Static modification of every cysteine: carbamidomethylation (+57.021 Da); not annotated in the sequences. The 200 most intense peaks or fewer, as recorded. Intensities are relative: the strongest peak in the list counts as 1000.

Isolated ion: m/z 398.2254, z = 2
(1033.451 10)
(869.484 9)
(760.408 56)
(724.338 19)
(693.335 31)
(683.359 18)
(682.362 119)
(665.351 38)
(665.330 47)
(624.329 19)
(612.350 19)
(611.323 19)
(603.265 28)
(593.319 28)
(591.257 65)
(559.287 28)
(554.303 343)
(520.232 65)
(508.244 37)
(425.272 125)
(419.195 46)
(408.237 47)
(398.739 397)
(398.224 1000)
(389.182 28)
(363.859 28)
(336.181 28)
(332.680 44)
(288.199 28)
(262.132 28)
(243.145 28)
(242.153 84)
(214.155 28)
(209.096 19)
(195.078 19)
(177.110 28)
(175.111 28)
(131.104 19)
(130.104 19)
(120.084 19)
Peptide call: LAGEHLR
Confidence in the match: tentative, 50%
Alternative assignments: IAGEHLR (tentative, 50%)
Mass alone cannot separate the I and L versions.
Peak identities (first sequence): y2+ at 288.20 | y3+ at 425.27 | y4+ at 554.30 | y5+ at 611.32 | y6+ at 682.36 | b3+ at 242.15 | b5+ at 508.24 | y3-NH3+ at 408.24 | y5-H2O+ at 593.32 | y6-NH3+ at 665.33 | y6-H2O++ at 332.68 | a3+ at 214.16 | p++ at 398.22 | y6+ isotope at 683.36

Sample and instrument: Proteolysis was carried out with trypsin.